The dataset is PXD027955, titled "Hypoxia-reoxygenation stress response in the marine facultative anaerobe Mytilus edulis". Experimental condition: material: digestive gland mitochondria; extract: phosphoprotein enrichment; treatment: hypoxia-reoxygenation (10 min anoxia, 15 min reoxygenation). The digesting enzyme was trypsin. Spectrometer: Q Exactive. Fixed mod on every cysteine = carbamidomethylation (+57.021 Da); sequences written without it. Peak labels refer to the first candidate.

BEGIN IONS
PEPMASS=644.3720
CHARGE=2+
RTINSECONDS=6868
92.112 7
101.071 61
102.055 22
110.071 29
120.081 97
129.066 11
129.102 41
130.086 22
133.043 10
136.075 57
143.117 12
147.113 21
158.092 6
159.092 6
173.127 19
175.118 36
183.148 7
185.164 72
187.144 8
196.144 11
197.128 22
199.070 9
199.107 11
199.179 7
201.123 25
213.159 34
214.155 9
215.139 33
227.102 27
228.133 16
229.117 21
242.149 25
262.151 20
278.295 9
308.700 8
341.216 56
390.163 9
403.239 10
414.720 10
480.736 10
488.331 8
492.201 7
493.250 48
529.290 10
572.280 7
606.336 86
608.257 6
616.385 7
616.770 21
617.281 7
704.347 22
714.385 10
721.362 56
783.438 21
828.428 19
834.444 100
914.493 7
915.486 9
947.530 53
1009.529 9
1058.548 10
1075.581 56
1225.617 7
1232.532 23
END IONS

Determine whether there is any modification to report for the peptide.
No, none.

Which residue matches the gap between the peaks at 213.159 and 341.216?
Spacing 128.057 -> glutamine (Q), residue mass 128.059.

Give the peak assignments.
834.444	y7
120.081	Imm-F
606.336	y5
185.164	a2
101.071	Imm-Q
721.362	y6
1075.581	y9
341.216	b3
947.530	y8
493.250	y4
175.118	y1
213.159	b2
242.149	internal QI
201.123	internal LD-CO
229.117	internal LD
228.133	internal VQ
529.290	y9-H2O^2
1058.548	y9-NH3
214.155	internal QI-CO
158.092	y1-NH3

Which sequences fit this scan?
IVQILDIGFNR (confident, 99%)

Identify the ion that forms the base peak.
The signal at m/z 834.444 corresponds to y7, namely the last 7 residues (LDIGFNR), charge 1+.

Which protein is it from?
CPN2 (MEDL_22407, A0A8S3RJI7), residues 225 to 235.

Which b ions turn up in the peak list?
b2 and b3.

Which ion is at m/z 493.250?
The signal at m/z 493.250 is annotated y4: the last 4 residues (GFNR), charge 1+.